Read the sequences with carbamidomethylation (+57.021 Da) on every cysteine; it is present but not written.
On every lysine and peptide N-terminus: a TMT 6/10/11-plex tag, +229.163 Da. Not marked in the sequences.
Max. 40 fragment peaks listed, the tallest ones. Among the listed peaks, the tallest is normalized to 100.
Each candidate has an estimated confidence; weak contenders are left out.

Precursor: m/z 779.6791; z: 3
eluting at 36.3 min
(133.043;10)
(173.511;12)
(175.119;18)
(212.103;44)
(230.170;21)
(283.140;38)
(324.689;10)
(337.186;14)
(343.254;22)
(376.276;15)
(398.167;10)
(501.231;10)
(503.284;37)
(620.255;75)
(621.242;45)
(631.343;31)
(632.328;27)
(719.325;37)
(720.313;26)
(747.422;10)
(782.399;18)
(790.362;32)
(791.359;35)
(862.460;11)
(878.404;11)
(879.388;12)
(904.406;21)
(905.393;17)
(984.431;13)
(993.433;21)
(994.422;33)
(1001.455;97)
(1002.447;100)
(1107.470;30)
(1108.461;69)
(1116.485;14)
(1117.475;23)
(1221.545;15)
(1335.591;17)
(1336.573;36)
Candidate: LCQCSDN[Deamidated]IDPNAVGNCNR
Conf.: 95%
Not ruled out: none
Mods: deamidation on N7
Elemental formula: C88[13C]4H150N29[15N]O35S3
Precursor error: +0.3 ppm
Protein match: Laminin subunit gamma-1 (LAMC1, P11047)
Protein's organism: Homo sapiens
Neutral mass: 2336.015 Da
Residues the ladder does not order: C4-S5, G14-N17
Peak labels: 1001.455: y9, 620.255: y5, 1108.461: b7, 212.103: int. PN, 283.140: int. PNA, 503.284: b2, 719.325: y6, 1336.573: b9, 790.362: y7, 631.343: b3, 343.254: b1, 230.170: whole tag, 993.433: b6, 904.406: y8, 175.119: y1, 1221.545: b8, 1116.485: y10, 984.431: y9-NH3, 878.404: b5, 133.043: immonium C(cam), 398.167: int. DPNA, 501.231: y9(2+)

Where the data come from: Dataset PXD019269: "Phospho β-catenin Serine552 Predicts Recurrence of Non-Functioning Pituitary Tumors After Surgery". This sample is of Homo sapiens origin. Sample conditions: material: pituitary tumour tissue; clinical group: non-functioning pituitary tumour; extract: TiO2 phosphopeptide enrichment; tmt channels: non-invasive/non-recurrent (126), invasive (127, 129), recurrent (130); fraction: bRPLC fraction 2. Proteolysis was carried out with trypsin. The instrument in this experiment was LTQ Orbitrap; ions were fragmented by HCD.